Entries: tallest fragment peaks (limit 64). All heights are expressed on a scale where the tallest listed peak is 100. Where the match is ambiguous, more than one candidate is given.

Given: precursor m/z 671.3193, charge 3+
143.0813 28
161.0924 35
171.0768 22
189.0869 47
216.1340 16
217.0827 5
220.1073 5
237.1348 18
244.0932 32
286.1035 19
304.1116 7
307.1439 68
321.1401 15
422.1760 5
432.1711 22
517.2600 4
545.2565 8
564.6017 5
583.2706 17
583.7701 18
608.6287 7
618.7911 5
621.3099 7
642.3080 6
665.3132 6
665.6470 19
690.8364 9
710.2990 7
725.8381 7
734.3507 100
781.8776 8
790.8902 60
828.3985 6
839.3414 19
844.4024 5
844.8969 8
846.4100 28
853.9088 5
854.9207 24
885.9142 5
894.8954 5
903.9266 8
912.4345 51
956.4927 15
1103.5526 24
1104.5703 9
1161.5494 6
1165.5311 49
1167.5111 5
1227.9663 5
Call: STDQLSSKPTKEC[Carbamidomethyl]KDC[Carbamidomethyl]K
How sure: 99%
Molecular formula: C80H138N24O32S2
Calculated mass: 2010.9350 Da
Neutral mass: 2010.936 Da
Peak assignments: 734.3507 [y12^2+], 307.1439 [y2], 790.8902 [y13^2+], 912.4345 [y15^2+], 1165.5311 [y9], 189.0869 [b2], 161.0924 [a2], 244.0932 [int DQ], 846.4100 [y14-NH3^2+], 854.9207 [y14^2+], 171.0768 [b2-H2O], 432.1711 [b4], 286.1035 [b3-H2O], 839.3414 [y6], 665.6470 [parent-NH3^3+], 583.7701 [y9^2+ M+1], 583.2706 [y9^2+], 216.1340 [int SK], 690.8364 [y11^2+], 781.8776 [y13-H2O^2+], 903.9266 [y15-NH3^2+], 545.2565 [b5], 844.8969 [b15-NH3^2+], 304.1116 [b3], 608.6287 [y15^3+], 725.8381 [y12-NH3^2+], 710.2990 [y5], 642.3080 [y16^3+], 665.3132 [parent-H2O^3+], 844.4024 [b15-H2O^2+], 422.1760 [y3], 217.0827 [int TD], 517.2600 [a5]

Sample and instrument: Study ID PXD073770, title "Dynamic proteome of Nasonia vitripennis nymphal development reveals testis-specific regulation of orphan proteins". Derived from Nasonia vitripennis. Proteolytic enzyme: trypsin. Acquisition instrument: Q Exactive HF.